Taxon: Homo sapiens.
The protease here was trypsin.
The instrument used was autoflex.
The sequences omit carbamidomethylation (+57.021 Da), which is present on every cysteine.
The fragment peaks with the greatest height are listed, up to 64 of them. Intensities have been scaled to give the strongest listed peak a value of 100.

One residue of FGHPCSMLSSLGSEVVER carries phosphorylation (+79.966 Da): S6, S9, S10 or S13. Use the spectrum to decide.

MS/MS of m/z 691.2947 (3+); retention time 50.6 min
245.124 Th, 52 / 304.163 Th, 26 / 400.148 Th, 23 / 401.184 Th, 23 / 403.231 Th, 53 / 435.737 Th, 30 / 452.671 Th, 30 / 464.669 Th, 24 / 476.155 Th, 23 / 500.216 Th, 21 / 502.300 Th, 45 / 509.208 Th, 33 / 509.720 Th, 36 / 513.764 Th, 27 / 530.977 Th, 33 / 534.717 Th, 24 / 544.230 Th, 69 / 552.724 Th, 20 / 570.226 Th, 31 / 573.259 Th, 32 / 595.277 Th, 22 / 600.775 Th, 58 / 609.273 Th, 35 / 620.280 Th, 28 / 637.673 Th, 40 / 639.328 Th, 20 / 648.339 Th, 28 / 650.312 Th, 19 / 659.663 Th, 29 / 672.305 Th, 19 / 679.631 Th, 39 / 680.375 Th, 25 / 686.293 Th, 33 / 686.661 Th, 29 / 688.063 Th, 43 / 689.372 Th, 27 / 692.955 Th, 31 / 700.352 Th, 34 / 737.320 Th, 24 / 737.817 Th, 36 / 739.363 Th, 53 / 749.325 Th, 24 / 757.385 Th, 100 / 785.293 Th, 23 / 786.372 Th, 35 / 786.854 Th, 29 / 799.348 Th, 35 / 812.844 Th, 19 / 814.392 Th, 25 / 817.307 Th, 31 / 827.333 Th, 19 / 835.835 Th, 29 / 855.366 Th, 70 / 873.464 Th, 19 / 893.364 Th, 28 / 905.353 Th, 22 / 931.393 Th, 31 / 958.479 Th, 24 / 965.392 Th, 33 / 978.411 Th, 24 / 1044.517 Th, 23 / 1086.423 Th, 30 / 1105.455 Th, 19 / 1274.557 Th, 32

It is S13, and not S10, that fits b11^2 at 609.273, y7 at 855.366 and b12 at 1274.557. Judged by b9^2 at 509.208, b11^2 at 609.273 and y7 at 855.366, the fit is to S13 and not to S9. Placement on S13 fits b9^2 at 509.208, b11^2 at 609.273 and y7 at 855.366; placement on S6 does not. The site of modification is S13; the peptide is FGHPCSMLSSLGS(ph)EVVER.

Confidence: high
Fragment annotation:
304.163,y2
400.148,b7-18^2
403.231,y3
435.737,y8-98^2
500.216,b9-18^2
502.300,y4
509.208,b9^2
552.724,b10^2
609.273,b11^2
672.305,b13-98^2
700.352,y6-98
757.385,y7-98
817.307,b7
855.366,y7
1044.517,y10-98
1274.557,b12